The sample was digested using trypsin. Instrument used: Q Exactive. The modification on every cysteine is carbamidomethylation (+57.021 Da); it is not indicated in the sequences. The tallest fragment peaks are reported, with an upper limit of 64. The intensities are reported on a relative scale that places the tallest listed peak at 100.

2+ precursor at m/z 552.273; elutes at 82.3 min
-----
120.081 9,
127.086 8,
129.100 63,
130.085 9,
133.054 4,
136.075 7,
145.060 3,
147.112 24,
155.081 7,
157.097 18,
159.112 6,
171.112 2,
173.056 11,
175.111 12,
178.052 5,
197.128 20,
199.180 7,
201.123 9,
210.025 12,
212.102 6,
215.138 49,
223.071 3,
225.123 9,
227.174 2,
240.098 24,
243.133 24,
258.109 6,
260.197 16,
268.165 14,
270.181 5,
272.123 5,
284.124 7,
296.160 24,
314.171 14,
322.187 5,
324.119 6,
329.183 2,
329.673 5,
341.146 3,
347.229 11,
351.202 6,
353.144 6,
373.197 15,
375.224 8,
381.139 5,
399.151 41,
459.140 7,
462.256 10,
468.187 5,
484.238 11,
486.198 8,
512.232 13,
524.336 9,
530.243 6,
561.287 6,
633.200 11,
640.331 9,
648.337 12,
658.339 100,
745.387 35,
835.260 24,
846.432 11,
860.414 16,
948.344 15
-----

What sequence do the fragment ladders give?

The precursor appears at m/z 552.273 with charge 2+; its neutral mass is 1102.531 Da.

y series read C-terminus first; origin at water plus a proton (19.018):
y1 147.112: +128.094 = K
y2 260.197: +113.085 = L/I
y3 347.229: +87.032 = S
y4 462.256: +115.027 = D
y5 648.337: +186.081 = W
y6 745.387: +97.050 = P
y7 846.432: +101.045 = T
From the final y ion to the whole peptide (MH+): 257.11 = possibly A + W, or E + Q

So far the sequence reads <gap 257.11>TPWDSLK, with masses in place of the unread parts. L = Leu or Ile.

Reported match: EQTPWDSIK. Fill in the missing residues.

257.11: EQ, 257.101 by calculation
Whole peptide: calculated 1102.529 Da, measured 1102.531.

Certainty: very high, 99%
Labelled peaks:
130.09  y1-17
147.11  y1
240.10  b2-18
258.11  b2
260.20  y2
341.15  b3-18
347.23  y3
373.20  y6(2+)
462.26  y4
486.20  int. PWDS
648.34  y5
745.39  y6
846.43  y7